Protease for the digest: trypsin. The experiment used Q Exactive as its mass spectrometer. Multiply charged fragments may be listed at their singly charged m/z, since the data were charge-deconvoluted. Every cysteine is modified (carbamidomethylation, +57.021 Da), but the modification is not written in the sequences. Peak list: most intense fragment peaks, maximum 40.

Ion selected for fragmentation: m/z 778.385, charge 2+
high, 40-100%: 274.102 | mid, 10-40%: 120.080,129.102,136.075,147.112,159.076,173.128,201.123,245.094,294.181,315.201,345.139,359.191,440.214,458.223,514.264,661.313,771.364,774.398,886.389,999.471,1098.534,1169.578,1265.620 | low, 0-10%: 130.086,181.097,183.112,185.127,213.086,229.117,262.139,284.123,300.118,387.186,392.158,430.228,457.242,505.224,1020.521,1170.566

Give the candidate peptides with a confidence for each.
TGDIAVIDEQGYFK, 99%

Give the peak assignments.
{"immonium F": 120.080, "y1-H2O": 129.102, "y1-NH3": 130.086, "immonium Y": 136.075, "y1": 147.112, "b2": 159.076, "internal IA": 185.127, "internal DI-CO": 201.123, "internal DI": 229.117, "b3": 274.102, "y2": 294.181, "a4": 359.191, "b4": 387.186, "a5": 430.228, "b5-H2O": 440.214, "y3": 457.242, "b5": 458.223, "y4": 514.264, "y6": 771.364, "y7": 886.389, "y8": 999.471, "y9": 1098.534, "y10": 1169.578}

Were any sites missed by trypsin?
It has none.

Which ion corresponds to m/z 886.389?
The annotation at m/z 886.389 is y7, which stands for the last 7 residues (DEQGYFK), charge 1+.